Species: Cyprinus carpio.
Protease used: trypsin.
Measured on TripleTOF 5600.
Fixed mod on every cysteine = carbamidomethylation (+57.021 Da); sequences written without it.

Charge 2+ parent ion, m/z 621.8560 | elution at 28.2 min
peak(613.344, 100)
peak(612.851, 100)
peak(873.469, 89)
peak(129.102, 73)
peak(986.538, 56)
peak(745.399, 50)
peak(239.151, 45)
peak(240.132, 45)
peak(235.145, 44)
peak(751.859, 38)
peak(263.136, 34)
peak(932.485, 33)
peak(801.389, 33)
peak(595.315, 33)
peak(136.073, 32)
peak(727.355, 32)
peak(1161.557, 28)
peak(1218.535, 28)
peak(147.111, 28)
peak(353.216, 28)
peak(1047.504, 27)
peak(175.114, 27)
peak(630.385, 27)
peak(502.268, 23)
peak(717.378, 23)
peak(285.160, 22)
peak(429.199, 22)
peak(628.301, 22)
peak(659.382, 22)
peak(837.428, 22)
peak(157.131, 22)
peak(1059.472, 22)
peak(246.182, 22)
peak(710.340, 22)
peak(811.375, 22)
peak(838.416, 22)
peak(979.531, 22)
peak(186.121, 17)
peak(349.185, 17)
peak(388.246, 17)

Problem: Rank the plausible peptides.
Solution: QKLQDLEAAVK (99%)

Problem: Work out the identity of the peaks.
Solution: 129.102 y1-H2O; 147.111 y1; 239.151 b2-H2O; 240.132 b2-NH3; 246.182 y2; 353.216 b3-NH3; 429.199 int. DLEA; 595.315 b5-H2O; 612.851 prec-H2O^2; 613.344 prec-NH3^2; 630.385 y6; 745.399 y7; 838.416 b7-NH3; 873.469 y8; 979.531 b9-H2O; 986.538 y9

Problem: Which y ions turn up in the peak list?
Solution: y1, y2, y6, y7, y8 and y9.

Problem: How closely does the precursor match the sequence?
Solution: Against the calculated m/z of 621.8563, the error is -0.4 ppm.